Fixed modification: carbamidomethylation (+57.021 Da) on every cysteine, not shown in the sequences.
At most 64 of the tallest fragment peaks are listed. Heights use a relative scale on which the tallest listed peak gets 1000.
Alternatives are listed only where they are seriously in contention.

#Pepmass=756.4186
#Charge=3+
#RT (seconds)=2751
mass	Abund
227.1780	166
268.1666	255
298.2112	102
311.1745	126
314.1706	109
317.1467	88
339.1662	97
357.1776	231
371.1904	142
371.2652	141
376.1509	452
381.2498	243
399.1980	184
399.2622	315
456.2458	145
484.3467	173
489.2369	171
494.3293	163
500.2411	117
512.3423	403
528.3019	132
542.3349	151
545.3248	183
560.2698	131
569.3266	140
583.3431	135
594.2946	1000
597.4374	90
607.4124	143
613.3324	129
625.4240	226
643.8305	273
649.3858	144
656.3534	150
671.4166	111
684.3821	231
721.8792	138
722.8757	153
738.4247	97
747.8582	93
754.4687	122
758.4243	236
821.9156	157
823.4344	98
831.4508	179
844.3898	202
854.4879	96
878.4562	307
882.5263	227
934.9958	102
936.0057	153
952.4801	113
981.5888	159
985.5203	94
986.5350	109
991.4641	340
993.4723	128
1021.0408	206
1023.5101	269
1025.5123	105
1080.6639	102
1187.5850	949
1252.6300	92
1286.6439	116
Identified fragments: 594.2946 is y10++, 1187.5850 is y10, 512.3423 is b5, 991.4641 is y8, 399.2622 is b4, 878.4562 is y16++, 643.8305 is y11++, 381.2498 is b4-H2O, 357.1776 is int EAGV, 882.5263 is b9, 625.4240 is b6, 1021.0408 is y19++, 844.3898 is y7, 399.1980 is y3, 484.3467 is a5, 227.1780 is b2, 494.3293 is b5-H2O, 981.5888 is b10, 821.9156 is y15++, 607.4124 is b6-H2O, 371.1904 is int LEAG, 371.2652 is a4, 721.8792 is y13++, 613.3324 is y5, 754.4687 is b7, 500.2411 is y4, 1286.6439 is y11, 314.1706 is int LEA, 298.2112 is b3, 934.9958 is y17++, 1080.6639 is b11, 985.5203 is y18++
Hits:
- LLATLLEAGVVPVFCAITHDK - secure, 99%
Monoisotopic mass: 2266.2395 Da; Precursor mass error: -2.4 ppm; Explained intensity: 61%; Backbone bonds with an ion: 15 of 20; Protein match: Acetylglutamate kinase (argB, A0ABY0LRH8)

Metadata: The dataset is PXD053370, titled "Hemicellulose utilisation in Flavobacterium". The sample was taken from Flavobacterium sp. F52. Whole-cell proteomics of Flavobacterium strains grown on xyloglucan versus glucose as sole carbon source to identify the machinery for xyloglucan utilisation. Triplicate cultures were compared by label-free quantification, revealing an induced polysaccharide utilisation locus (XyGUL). Recorded for this sample: strain: DSM2064 (UW101); material: whole cells; medium: minimal A medium with glucose. Proteolysis was carried out with trypsin. Instrument of acquisition: Orbitrap Fusion.